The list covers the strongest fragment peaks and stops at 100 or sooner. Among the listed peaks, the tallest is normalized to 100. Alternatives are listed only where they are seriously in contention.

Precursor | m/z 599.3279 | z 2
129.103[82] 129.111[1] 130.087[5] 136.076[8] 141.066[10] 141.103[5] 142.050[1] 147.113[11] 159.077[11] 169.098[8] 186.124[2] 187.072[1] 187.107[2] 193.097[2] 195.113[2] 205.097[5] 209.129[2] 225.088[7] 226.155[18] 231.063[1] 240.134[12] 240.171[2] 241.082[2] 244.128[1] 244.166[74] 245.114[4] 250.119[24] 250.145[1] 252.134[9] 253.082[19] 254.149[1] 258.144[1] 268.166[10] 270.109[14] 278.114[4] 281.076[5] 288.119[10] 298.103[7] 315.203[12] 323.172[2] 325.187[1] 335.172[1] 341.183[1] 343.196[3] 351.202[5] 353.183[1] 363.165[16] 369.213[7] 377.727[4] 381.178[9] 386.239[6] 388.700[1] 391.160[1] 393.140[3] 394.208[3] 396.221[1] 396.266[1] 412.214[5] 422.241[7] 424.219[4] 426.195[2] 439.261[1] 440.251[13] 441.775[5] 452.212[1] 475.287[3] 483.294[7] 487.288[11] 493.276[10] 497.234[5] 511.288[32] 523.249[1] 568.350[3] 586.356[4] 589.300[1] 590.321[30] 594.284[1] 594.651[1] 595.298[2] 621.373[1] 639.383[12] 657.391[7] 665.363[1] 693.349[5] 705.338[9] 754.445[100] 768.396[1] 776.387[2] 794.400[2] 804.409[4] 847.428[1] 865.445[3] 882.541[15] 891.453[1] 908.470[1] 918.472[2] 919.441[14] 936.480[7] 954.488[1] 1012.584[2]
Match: [Carbamidomethyl]-EEKPAVTAAPK - 70%; or EE[Carbamidomethyl]KPAVTAAPK - 10%; or E[Carbamidomethyl]EKPAVTAAPK - 10%
Protein match: Alpha-crystallin B chain (CRYAB, P02511); Protein's organism: Homo sapiens; Measured neutral mass: 1196.641 Da
Identified fragments (first sequence):
754.445 y8
129.103 y1-H2O
244.166 y2
511.288 internal-PAVTAA
590.321 p-H2O^2
226.155 y2-H2O
882.541 y9
440.251 internal-PAVTA
315.203 y3
639.383 y7-H2O
240.134 internal-AAP
159.077 a1
147.113 y1
487.288 y5
268.166 internal-PAV
288.119 a2
169.098 internal-PA
298.103 b2-H2O
369.213 y4-NH3
936.480 b9-H2O
657.391 y7
386.239 y4
141.103 internal-PA-CO
130.087 y1-NH3
441.775 y9^2
377.727 y8^2
586.356 y6
865.445 b8-H2O
343.196 internal-AVTA
568.350 y6-H2O
426.195 b3-H2O
794.400 b7-H2O
594.284 b5-H2O
523.249 b4-H2O
187.072 b1
258.144 internal-EK
244.128 internal-TAA
341.183 internal-TAAP
954.488 b9

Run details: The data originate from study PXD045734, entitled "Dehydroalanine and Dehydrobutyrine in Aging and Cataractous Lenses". Sample origin: Homo sapiens. The sample: material: lens fiber cells; extract: urea-insoluble fraction. The proteins were cleaved with trypsin. Instrument and fragmentation method: Q Exactive, HCD.